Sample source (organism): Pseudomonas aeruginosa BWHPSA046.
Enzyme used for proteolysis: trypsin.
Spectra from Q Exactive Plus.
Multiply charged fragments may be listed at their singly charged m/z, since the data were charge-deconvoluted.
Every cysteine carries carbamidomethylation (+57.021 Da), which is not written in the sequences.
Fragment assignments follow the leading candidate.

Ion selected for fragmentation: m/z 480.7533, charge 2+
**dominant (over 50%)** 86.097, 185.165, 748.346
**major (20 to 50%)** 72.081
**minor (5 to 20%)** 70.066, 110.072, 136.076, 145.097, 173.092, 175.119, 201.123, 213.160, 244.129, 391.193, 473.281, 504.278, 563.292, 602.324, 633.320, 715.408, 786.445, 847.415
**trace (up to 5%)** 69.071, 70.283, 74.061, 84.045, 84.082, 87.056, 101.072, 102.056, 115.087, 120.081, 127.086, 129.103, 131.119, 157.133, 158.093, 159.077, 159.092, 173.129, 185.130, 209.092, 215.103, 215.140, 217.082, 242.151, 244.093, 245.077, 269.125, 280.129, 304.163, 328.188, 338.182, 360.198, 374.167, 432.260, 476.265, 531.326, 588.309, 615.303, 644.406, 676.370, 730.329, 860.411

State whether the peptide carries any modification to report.
Modifications to report: none.

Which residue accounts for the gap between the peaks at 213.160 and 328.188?
Observed difference: 115.028. Matching residue: aspartate (D). Residue mass: 115.027.

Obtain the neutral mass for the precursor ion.
In daltons, 959.492, from (m/z − 1.00728) × 2.

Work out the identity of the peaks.
imm(V): 72.081
imm(E-H2O): 84.045
imm(L/I): 86.097
imm(E): 102.056
y1-NH3: 158.093
LS-CO internal: 173.129
y1: 175.119
a2: 185.165
LS internal: 201.123
b2: 213.160
VD internal: 215.103
SE internal: 217.082
y4-NH3(2+): 244.129
DE internal: 245.077
y2: 304.163
b3: 328.188
y3-NH3: 374.167
y3: 391.193
y4: 504.278
y5: 633.320
y6: 748.346
y7: 847.415

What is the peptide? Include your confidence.
LVDELSER [firm, 99%]

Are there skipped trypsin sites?
The peptide contains none.